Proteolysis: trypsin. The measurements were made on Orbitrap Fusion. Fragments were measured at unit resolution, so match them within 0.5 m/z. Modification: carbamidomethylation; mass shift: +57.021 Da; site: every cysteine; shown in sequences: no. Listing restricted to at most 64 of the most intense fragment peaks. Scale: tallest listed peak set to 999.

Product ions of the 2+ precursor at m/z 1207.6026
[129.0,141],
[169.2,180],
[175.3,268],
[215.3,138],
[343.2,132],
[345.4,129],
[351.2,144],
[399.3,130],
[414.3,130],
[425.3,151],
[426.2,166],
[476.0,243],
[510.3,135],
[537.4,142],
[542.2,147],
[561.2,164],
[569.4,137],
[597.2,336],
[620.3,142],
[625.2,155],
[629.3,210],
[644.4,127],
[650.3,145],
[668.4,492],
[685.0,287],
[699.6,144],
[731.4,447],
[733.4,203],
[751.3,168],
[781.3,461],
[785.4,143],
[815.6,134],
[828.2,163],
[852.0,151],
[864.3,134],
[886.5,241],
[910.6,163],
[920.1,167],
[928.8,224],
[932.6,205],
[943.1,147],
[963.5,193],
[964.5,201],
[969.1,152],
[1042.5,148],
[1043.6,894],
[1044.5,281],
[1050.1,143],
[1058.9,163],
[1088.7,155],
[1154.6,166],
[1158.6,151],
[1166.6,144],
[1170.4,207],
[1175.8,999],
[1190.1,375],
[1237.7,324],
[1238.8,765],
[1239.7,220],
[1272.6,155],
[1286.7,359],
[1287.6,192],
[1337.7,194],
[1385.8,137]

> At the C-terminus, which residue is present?
It is arginine (R).

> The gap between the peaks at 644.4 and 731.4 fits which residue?
Peak-to-peak difference 87.0; matches serine (S), residue mass 87.0.

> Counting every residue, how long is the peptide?
A total of 24 residues.

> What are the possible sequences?
TVDGSHALM[Oxidation]TVGSVPNTSGLGLER, probability 0.99

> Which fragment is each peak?
m/z 1043.6: y(10)
m/z 668.4: b(7)
m/z 781.3: b(8)
m/z 731.4: y(7)
m/z 1286.7: y(13)
m/z 597.2: b(6)
m/z 1044.5: y(10) 13C
m/z 175.3: y(1)
m/z 1287.6: y(13) 13C
m/z 910.6: b(9)-H2O
m/z 1272.6: b(13)
m/z 650.3: b(7)-H2O
m/z 1050.1: y(21)++
m/z 569.4: a(6) or y(5)-H2O
m/z 1385.8: y(14)
m/z 399.3: y(3)-H2O
m/z 345.4: a(4)
m/z 644.4: y(6)

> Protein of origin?
NAD(P)H dehydrogenase (quinone) (MSMEG_1735, A0QT69), residues 265 to 288.